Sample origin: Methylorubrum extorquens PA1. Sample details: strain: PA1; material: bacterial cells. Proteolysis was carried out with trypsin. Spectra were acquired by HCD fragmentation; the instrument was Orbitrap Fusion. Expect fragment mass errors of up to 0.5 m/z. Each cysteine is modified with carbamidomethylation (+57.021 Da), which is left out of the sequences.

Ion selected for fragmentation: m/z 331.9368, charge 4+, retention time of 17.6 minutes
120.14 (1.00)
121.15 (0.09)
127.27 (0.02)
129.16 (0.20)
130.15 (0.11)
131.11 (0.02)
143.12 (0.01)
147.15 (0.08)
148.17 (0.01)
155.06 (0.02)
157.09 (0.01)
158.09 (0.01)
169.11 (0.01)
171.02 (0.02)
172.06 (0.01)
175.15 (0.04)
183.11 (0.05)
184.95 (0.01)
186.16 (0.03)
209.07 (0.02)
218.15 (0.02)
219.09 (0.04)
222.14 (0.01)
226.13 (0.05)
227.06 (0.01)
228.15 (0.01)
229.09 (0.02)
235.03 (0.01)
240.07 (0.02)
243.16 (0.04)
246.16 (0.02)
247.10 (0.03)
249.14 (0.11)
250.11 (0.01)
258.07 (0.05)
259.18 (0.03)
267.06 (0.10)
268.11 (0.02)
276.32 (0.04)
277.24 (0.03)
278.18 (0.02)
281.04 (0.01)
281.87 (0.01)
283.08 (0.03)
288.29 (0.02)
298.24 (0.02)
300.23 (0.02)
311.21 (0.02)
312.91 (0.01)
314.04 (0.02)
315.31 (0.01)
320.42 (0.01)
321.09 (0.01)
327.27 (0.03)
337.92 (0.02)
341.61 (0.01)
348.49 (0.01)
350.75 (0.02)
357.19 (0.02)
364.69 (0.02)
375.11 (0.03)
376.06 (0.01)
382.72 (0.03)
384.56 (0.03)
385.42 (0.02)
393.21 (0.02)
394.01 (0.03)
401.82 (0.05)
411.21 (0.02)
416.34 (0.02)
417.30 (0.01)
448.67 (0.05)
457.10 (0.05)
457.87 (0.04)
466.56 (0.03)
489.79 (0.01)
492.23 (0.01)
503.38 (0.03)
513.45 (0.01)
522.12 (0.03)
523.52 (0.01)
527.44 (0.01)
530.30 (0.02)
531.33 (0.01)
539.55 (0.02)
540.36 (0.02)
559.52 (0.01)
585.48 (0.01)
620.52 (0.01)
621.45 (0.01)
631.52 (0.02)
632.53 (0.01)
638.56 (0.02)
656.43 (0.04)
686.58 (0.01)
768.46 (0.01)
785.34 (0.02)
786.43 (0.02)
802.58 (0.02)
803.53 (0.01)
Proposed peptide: VFFEGNKKVEK, probability 99%
Mods: none | Elemental formula: C62H97N15O17 | Calculated monoisotopic mass: 1323.7187 Da | Error: -0.4 ppm | Intensity explained: 45% | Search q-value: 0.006 | Measured neutral mass: 1323.718 Da | Residues whose order the peaks leave open: V1-F2, F3-E4, N6-K7
Annotation:
120.14	imm F
129.16	y1-H2O
249.14	y6^3
147.15	y1
401.82	y7^2
276.32	y2
219.09	a2
247.10	b2
503.38	y4
375.11	y3
802.58	y7
357.19	y3-H2O
803.53	y7 13C